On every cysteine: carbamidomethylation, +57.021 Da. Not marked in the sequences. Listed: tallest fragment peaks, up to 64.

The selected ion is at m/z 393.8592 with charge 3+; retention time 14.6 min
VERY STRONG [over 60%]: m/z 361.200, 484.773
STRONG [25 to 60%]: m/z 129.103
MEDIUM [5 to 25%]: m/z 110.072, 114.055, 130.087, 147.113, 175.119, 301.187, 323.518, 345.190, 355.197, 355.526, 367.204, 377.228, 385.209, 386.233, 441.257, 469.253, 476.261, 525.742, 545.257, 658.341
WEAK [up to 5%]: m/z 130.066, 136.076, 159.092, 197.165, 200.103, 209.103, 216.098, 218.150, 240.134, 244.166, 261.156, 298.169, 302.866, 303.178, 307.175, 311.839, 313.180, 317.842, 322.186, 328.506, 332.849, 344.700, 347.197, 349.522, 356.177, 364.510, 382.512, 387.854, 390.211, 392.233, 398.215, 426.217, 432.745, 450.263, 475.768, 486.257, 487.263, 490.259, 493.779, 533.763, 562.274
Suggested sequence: [Acetyl]-ASQKRPS[Phospho]QR
Confidence: fair
Competing matches: [Acetyl]-AS[Phospho]QKRPSQR (speculative)
Source protein: Myelin basic protein (MBP, P02686) | Residues: 135-143 | Observed mass: 1178.556 Da
What each peak is for the first candidate:
175.12 y1
303.18 y2
426.22 y6++
533.76 y8++
356.18 y8+++
114.06 b1
307.18 b5++
469.25 y4-H3PO4
313.18 y5-H3PO4++
377.23 y6-H3PO4++
441.26 y7-H3PO4++
484.77 y8-H3PO4++
298.17 b5-H2O++
390.21 b7-H3PO4++
361.20 precursor-H3PO4+++
387.85 precursor-H2O+++
216.10 SQ internal

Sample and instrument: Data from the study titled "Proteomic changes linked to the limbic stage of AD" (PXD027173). The sample material stems from Homo sapiens. Conditions of this sample: material: brain tissue, entorhinal cortex; clinical group: Alzheimer's disease (Braak stage III-IV); extract: Fe(III)-IMAC phosphopeptide enrichment. Digestion was done with trypsin. MS/MS on Q Exactive HF, fragmentation by HCD.